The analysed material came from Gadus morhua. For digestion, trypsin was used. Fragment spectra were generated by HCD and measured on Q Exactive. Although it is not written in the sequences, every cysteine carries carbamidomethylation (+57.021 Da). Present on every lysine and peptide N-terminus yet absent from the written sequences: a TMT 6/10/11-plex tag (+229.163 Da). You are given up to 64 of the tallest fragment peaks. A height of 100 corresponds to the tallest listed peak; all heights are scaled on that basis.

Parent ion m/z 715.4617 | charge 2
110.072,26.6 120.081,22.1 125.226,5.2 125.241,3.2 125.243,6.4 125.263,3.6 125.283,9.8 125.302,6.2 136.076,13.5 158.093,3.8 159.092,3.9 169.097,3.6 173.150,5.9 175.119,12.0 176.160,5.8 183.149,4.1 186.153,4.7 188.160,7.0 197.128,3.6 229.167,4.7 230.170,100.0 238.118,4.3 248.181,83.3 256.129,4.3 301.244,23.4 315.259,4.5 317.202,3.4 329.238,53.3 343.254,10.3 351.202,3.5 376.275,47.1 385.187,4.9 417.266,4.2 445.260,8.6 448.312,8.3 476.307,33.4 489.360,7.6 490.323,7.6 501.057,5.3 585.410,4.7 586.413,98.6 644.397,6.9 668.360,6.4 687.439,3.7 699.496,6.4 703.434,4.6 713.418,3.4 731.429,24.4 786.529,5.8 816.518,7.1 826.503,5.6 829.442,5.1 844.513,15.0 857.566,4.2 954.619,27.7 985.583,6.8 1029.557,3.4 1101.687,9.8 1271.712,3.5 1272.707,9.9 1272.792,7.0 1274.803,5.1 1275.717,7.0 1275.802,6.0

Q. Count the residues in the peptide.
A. 9 residues long.

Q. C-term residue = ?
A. Lysine (K).

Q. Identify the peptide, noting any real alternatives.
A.
  VFPASIPIK | very high

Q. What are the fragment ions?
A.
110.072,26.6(n/a) 120.081,22.1(immonium F) 125.226,5.2(n/a) 125.241,3.2(n/a) 125.243,6.4(n/a) 125.263,3.6(n/a) 125.283,9.8(n/a) 125.302,6.2(n/a) 136.076,13.5(n/a) 158.093,3.8(n/a) 159.092,3.9(n/a) 169.097,3.6(internal PA) 173.150,5.9(n/a) 175.119,12.0(n/a) 176.160,5.8(n/a) 183.149,4.1(n/a) 186.153,4.7(n/a) 188.160,7.0(n/a) 197.128,3.6(n/a) 229.167,4.7(n/a) 230.170,100.0(whole tag) 238.118,4.3(internal PAS-18) 248.181,83.3(n/a) 256.129,4.3(internal PAS) 301.244,23.4(a1) 315.259,4.5(n/a) 317.202,3.4(n/a) 329.238,53.3(b1) 343.254,10.3(n/a) 351.202,3.5(n/a) 376.275,47.1(y1) 385.187,4.9(n/a) 417.266,4.2(n/a) 445.260,8.6(n/a) 448.312,8.3(a2) 476.307,33.4(b2) 489.360,7.6(y2) 490.323,7.6(n/a) 501.057,5.3(n/a) 585.410,4.7(n/a) 586.413,98.6(y3) 644.397,6.9(b4) 668.360,6.4(n/a) 687.439,3.7(n/a) 699.496,6.4(y4) 703.434,4.6(a5) 713.418,3.4(b5-18) 731.429,24.4(b5) 786.529,5.8(y5) 816.518,7.1(a6) 826.503,5.6(b6-18) 829.442,5.1(n/a) 844.513,15.0(b6) 857.566,4.2(y6) 954.619,27.7(y7) 985.583,6.8(n/a) 1029.557,3.4(n/a) 1101.687,9.8(y8) 1271.712,3.5(n/a) 1272.707,9.9(n/a) 1272.792,7.0(n/a) 1274.803,5.1(n/a) 1275.717,7.0(n/a) 1275.802,6.0(n/a)